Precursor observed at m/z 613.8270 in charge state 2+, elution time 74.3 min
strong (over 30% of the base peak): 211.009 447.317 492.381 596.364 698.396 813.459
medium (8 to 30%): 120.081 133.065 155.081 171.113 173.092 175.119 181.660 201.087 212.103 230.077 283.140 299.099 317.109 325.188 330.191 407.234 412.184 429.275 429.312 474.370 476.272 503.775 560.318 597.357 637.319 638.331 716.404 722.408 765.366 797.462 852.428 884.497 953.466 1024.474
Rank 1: NDSLVPVQQAR
How sure: 0.99
Modified residues: none
Precursor error: -1.7 ppm
Intensity explained: 24%
Backbone bonds with an ion: 5 of 10
Protein match: Probable carboxylic ester hydrolase LipM (lipM, Q50681)
Position in protein: 356-366
Order taken from the database: N1-D2, P6-A10
Annotated peaks:
ion	m/z
y1	175.119
b2	230.077
b3-H2O	299.099
b3	317.109
int. PVQ	325.188
b4-H2O	412.184
y6	698.396
y7	797.462

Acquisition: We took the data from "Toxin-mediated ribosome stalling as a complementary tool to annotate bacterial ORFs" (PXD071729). The sample analysed here came from Mycobacterium tuberculosis H37Rv. Proteins were subjected to digestion with trypsin. Spectrometer: Orbitrap Eclipse.